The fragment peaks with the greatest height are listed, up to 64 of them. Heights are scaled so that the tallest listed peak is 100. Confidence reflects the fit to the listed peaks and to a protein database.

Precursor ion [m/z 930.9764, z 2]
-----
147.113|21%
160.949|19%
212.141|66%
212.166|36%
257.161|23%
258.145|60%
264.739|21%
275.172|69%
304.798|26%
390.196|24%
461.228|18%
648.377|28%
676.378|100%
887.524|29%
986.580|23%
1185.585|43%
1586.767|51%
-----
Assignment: YRISGVPIVNNEEDQK
Confidence in the match: 90%
PTMs: none
Calculated monoisotopic mass: 1859.9377 Da
Mass error: +0.3 ppm
Intensity explained: 60%
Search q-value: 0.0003
Protein match: Inosine-5'-monophosphate dehydrogenase (guaB, P21879)
Position in protein: 118-133
Species: Bacillus subtilis
Precursor neutral mass: 1859.938 Da
Fragment assignments:
y1 +K: 147.113
y2 +Q: 275.172
y3 +D: 390.196
y10: 1185.585
b6: 676.378
b14: 1586.767
y2-H2O: 257.161
y2-NH3: 258.145

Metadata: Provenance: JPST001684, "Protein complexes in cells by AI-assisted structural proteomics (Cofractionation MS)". Sample from Bacillus subtilis subsp. subtilis str. 168. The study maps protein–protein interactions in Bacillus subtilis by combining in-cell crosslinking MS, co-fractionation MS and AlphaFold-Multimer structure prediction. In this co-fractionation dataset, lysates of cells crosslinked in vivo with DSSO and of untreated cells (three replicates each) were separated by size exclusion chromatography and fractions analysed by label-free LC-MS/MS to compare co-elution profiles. The sample: strain: 168. Digestion of the proteins employed trypsin. Data acquired on Q Exactive.